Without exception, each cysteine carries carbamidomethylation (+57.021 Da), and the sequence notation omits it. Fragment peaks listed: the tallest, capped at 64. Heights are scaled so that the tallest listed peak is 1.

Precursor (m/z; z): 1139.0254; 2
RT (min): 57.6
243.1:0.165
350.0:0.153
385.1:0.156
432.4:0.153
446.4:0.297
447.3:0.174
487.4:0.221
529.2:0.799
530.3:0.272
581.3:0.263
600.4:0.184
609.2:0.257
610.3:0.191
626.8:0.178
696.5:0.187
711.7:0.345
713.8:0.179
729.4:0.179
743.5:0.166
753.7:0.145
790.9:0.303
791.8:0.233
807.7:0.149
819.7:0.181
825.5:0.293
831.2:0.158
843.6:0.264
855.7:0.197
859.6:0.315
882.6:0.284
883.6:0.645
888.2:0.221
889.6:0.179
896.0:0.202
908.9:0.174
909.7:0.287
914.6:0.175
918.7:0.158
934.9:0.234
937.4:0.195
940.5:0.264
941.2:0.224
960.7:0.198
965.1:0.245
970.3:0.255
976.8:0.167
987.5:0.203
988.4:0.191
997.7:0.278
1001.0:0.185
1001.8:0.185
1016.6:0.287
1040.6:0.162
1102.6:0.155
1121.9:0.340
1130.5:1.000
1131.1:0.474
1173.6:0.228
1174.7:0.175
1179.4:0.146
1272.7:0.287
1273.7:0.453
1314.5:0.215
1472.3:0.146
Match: QYGGGYSEYVASTGQEAPGLRS
Confidence: 90%
Monoisotopic mass: 2276.0346 Da
Mass error: +0.7 ppm
Bonds covered: 9 of 21
Observed mass: 2276.036 Da
Order taken from the database: Q1-G3, G4-Y9, S12-T13, G14-Q15, G19-S22
Explained peaks: 432.4 y4 | 529.2 y5 | 530.3 y5 13C | 600.4 y6 | 609.2 b6-NH3 | 729.4 y7 | 825.5 b8-NH3 | 914.6 y9 | 965.1 y19(2+) | 1102.6 y11 | 1130.5 precursor-H2O(2+) | 1173.6 y12 | 1174.7 y12 13C | 1272.7 y13

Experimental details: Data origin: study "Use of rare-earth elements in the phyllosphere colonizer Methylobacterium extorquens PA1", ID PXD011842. The sample analysed here came from Methylorubrum extorquens PA1. The proteins were cleaved with trypsin. The peptide ions were fragmented by HCD; the mass spectrometer was Orbitrap Fusion. Fragments were measured at unit resolution, so match them within 0.5 m/z.